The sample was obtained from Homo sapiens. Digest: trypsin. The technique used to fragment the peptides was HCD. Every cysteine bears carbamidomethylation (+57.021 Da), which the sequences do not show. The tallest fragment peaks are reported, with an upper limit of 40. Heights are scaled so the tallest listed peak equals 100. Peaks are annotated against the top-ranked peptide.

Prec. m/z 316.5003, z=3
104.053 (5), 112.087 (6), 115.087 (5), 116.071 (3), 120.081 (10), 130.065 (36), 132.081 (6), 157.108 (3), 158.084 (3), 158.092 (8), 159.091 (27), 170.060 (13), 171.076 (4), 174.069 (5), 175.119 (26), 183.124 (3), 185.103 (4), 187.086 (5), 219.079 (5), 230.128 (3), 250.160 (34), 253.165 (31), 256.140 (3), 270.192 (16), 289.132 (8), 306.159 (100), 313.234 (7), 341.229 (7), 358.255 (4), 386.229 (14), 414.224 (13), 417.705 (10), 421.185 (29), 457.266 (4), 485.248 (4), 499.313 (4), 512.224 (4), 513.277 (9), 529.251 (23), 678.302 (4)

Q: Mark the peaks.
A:
175.119,y1
306.159,y2
421.185,y3
678.302,y5
417.705,y6 2+
270.192,b2
341.229,b3
157.108,y1-H2O
158.092,y1-NH3
289.132,y2-NH3
253.165,b2-NH3
313.234,a3
414.224,internal RAW
529.251,internal RAWD
104.053,Imm-M
112.087,Imm-R-NH3
159.091,Imm-W

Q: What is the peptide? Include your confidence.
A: IRAWDMR
Estimated probability: 99%

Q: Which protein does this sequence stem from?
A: Thimet oligopeptidase (THOP1, P52888), residues 332 to 338.